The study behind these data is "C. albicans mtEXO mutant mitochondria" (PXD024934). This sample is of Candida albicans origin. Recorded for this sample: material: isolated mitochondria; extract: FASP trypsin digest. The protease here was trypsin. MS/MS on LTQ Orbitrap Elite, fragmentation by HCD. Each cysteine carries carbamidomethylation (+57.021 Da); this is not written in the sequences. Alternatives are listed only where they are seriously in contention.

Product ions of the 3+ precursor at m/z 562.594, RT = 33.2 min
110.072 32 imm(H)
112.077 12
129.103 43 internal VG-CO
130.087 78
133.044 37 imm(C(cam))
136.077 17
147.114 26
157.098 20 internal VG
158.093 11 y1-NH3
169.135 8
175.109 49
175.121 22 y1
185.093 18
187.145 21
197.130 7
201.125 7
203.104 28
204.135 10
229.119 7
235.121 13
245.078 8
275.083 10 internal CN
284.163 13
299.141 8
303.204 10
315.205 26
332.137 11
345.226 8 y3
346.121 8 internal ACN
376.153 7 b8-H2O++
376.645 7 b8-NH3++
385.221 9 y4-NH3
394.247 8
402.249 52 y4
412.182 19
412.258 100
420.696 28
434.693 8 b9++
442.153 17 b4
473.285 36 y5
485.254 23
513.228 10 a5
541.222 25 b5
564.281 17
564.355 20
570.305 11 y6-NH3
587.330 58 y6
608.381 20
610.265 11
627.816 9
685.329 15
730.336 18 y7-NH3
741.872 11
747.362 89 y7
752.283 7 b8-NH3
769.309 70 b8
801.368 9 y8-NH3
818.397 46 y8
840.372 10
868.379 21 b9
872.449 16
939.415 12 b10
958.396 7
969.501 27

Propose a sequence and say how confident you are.
GSCHVGGNVACNAGGLR, 0.99